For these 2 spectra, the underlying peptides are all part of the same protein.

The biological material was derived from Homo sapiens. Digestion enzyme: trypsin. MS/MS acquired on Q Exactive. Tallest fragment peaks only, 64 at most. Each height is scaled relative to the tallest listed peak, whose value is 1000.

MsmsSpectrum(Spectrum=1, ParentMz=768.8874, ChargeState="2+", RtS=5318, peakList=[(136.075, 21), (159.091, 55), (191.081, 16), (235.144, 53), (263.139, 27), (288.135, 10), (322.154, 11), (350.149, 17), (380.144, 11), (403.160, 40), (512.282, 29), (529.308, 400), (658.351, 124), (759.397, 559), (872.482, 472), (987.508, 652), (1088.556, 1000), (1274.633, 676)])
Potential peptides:
  VYWTDITEPSIGR (99%)
Marked peaks: [(1088.556, "y10"), (1274.633, "y11"), (987.508, "y9"), (759.397, "y7"), (872.482, "y8"), (529.308, "y5"), (658.351, "y6"), (159.091, "imm W"), (235.144, "a2"), (403.160, "internal WTD"), (512.282, "y5-NH3"), (263.139, "b2"), (136.075, "imm Y"), (350.149, "internal YW"), (322.154, "internal YW-CO"), (288.135, "internal WT")]

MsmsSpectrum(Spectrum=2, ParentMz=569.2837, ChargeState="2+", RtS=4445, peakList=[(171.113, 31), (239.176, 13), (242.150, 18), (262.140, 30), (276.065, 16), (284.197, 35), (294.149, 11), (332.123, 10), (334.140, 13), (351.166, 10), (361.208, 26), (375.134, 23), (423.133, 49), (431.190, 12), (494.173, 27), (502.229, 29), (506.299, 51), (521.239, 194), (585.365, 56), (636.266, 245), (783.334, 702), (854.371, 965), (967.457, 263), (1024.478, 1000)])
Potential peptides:
  IGLAFDC[Carbamidomethyl]VDK (99%)
Marked peaks: [(1024.478, "y9"), (854.371, "y7"), (783.334, "y6"), (967.457, "y8"), (636.266, "y5"), (521.239, "y4"), (423.133, "internal FDC[Carbamidomethyl]"), (284.197, "b3"), (171.113, "b2"), (262.140, "y2"), (494.173, "internal AFDC[Carbamidomethyl]"), (361.208, "y3"), (375.134, "internal DC[Carbamidomethyl]V"), (242.150, "internal GLA"), (276.065, "internal DC[Carbamidomethyl]"), (334.140, "internal AFD")]

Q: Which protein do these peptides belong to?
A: Nidogen-1 (NID1, P14543).

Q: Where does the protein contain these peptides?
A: IGLAFDCVDK (981-990), VYWTDITEPSIGR (992-1004).

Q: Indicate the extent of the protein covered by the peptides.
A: covered=23; length=1247 residues; coverage=2%